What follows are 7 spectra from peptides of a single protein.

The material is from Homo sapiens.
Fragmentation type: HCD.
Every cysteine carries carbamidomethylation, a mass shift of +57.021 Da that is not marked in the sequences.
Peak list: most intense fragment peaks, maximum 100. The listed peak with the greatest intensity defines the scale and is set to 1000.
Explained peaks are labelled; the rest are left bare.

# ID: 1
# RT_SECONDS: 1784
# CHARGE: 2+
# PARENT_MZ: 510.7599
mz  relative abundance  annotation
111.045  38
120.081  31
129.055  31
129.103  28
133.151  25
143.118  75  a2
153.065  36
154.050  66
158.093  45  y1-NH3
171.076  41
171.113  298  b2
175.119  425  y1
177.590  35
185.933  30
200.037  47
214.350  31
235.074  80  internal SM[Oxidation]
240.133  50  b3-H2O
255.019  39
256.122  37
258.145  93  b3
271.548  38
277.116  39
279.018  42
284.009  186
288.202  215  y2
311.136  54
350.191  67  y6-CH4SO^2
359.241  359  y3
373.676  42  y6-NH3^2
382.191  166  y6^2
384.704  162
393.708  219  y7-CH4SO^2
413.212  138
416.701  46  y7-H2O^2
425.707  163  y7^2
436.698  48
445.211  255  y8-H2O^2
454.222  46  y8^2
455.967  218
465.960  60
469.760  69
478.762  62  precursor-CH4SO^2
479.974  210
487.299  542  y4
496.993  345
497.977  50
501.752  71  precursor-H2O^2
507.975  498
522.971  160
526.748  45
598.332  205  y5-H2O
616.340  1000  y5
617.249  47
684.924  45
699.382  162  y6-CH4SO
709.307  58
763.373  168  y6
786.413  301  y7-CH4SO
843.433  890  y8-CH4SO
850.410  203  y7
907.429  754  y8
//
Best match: LGSM[Oxidation]EQALR
Posterior probability: 0.99

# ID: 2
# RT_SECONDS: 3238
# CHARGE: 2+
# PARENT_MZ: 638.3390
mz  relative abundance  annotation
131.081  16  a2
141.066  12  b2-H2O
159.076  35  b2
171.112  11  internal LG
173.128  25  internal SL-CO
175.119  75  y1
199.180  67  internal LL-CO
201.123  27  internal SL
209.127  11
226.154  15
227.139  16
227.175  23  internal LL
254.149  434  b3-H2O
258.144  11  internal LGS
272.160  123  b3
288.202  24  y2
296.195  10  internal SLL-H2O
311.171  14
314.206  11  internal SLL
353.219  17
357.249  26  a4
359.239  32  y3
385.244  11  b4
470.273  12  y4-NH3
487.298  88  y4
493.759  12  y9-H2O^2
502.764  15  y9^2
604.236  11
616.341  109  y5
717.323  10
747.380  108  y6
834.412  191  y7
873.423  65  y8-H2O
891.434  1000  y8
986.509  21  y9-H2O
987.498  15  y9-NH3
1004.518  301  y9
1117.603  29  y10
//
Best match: ASLLGSMEQALR
Posterior probability: 0.99

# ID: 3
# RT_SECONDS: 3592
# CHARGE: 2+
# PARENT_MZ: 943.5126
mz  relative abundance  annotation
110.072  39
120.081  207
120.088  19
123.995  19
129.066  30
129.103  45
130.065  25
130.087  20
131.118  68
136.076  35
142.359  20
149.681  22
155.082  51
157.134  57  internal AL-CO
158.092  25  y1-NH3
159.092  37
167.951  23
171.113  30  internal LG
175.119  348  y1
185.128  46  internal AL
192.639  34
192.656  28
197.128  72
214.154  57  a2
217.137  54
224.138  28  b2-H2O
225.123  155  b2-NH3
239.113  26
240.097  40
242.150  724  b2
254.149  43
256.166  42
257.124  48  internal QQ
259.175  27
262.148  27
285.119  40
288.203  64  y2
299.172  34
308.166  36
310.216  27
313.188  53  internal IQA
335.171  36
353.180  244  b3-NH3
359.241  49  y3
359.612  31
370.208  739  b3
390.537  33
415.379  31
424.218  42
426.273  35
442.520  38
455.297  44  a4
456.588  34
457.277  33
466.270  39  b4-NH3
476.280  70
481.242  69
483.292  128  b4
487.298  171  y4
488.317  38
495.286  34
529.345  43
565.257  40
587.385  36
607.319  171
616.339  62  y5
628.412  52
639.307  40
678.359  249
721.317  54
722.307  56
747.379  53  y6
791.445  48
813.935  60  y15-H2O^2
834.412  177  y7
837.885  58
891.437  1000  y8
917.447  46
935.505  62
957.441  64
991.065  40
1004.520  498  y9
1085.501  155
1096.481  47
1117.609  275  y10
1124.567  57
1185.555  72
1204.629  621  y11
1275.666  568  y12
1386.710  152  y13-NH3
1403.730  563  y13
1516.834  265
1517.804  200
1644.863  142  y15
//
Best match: LQQIQASLLGSMEQALR
Posterior probability: 0.99

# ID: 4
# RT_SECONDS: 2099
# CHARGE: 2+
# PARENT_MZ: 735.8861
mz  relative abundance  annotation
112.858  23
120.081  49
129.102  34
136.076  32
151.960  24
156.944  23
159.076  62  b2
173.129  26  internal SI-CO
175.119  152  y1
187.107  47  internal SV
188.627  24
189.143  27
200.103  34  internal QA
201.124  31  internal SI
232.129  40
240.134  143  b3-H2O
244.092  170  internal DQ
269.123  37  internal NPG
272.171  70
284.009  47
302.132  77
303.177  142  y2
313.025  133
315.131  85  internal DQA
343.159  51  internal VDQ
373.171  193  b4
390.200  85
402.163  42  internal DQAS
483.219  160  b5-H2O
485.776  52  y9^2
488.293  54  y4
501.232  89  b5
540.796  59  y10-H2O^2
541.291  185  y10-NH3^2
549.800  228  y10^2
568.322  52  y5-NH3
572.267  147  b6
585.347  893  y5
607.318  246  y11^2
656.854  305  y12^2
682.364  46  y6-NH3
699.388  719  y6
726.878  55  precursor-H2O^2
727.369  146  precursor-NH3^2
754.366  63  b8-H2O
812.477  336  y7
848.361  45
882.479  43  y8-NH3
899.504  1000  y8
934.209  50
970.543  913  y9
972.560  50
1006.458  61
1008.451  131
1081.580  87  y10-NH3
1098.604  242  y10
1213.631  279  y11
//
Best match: ASVDQASINPGKQR
Posterior probability: 0.99

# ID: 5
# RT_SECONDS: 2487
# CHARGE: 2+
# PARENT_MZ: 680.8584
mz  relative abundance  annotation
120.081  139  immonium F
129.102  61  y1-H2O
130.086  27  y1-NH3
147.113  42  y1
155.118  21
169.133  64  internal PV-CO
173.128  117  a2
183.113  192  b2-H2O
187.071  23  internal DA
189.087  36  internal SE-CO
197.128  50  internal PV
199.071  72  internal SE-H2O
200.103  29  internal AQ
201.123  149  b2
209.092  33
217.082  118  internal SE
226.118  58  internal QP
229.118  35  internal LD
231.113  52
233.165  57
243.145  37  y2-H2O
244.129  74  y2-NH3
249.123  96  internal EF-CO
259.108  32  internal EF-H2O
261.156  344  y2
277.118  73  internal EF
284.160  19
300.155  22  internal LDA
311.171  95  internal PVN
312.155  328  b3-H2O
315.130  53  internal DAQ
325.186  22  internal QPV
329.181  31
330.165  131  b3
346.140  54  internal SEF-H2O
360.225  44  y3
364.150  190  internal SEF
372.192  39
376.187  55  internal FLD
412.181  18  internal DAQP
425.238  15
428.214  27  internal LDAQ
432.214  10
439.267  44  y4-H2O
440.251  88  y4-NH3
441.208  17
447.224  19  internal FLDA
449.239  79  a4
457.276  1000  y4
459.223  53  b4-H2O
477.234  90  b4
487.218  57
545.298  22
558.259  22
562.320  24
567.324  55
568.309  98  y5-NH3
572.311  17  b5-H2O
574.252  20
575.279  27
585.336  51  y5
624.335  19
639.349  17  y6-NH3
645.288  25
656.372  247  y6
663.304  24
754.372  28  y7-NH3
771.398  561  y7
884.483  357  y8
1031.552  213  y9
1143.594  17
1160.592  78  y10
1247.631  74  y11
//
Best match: LSEFLDAQPVNK
Posterior probability: 0.99

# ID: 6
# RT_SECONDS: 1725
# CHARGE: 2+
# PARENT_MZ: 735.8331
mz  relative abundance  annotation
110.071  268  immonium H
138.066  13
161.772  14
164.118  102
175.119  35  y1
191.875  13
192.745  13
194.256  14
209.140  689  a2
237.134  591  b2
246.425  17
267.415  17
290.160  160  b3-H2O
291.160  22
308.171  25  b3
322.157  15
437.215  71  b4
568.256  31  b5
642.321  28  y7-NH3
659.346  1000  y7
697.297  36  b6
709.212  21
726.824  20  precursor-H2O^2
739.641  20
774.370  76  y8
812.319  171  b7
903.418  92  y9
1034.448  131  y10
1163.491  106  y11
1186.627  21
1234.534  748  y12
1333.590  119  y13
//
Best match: HVAEMEDPSTGAAR
Posterior probability: 0.99

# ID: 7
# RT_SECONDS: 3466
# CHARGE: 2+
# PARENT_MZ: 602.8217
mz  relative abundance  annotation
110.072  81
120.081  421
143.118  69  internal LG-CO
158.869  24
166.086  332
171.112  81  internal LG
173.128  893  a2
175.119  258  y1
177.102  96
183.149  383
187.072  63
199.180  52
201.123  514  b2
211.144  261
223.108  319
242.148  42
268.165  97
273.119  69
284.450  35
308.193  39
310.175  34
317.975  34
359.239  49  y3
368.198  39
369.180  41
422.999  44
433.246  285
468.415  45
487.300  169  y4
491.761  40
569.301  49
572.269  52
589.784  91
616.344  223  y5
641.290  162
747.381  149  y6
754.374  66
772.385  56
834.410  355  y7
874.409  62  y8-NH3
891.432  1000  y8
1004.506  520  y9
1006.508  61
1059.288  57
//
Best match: SLLGSMEQALR
Posterior probability: 0.99

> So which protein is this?
Hexokinase-3 (HK3, P52790).

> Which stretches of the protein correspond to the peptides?
LQQIQASLLGSMEQALR (47-63), ASLLGSMEQALR (52-63), SLLGSMEQALR (53-63), LGSMEQALR (55-63), LSEFLDAQPVNK (147-158), HVAEMEDPSTGAAR (351-364), ASVDQASINPGKQR (733-746).

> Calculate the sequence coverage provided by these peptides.
6% coverage, from 57 of 923 residues.